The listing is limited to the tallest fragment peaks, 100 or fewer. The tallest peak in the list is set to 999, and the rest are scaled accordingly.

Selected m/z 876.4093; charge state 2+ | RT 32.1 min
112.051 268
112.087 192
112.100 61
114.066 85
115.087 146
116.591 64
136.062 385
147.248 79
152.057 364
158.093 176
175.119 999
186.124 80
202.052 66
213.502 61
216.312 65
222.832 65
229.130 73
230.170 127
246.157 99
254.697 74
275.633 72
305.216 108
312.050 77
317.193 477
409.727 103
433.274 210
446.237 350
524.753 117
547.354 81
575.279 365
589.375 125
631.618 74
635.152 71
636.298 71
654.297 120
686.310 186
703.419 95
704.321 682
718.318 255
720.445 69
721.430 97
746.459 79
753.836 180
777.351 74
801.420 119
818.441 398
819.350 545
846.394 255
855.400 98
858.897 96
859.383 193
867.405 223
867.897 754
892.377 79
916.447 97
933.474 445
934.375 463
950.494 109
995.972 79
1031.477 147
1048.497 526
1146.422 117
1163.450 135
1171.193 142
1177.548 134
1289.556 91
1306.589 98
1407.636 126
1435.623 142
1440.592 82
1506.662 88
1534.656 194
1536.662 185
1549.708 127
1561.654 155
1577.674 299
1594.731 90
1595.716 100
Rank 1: (+304.21)-QRNDDDEEEAAR [very strong, 99%]
Chemical formula: C62[13C]7H111N21[15N]2O30
Precursor mass error: -0.1 ppm
Explained intensity: 64%
Bond coverage: 11 of 11
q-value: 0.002
Protein: Caldesmon (CALD1, Q05682)
Taxon: Homo sapiens
Precursor neutral mass: 1750.804 Da
Termini: one end was not made by the enzyme
Residues whose order the peaks leave open: none
Ions assigned:
ion	m/z
immonium R-NH3	112.087
y1-NH3+	158.093
y1+	175.119
y2-NH3+	229.130
y2+	246.157
intact tag	305.216
y3+	317.193
b1+	433.274
y4+	446.237
b6++	524.753
y5+	575.279
b2+	589.375
y6-H2O+	686.310
b3+	703.419
y6+	704.321
b9++	718.318
b10++	753.836
b4-NH3+	801.420
b4+	818.441
y7+	819.350
precursor-H2O++	867.405
precursor-NH3++	867.897
b5-NH3+	916.447
b5+	933.474
y8+	934.375
b6-NH3+	1031.477
b6+	1048.497
y10-NH3+	1146.422
y10+	1163.450
b7+	1177.548
b8-NH3+	1289.556
b8+	1306.589
a9+	1407.636
b9+	1435.623
b10+	1506.662

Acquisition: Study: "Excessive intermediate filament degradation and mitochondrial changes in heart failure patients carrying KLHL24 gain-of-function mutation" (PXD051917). The sample is from Homo sapiens. Digested with trypsin. Note that the data were acquired on Orbitrap Exploris 480 with HCD fragmentation.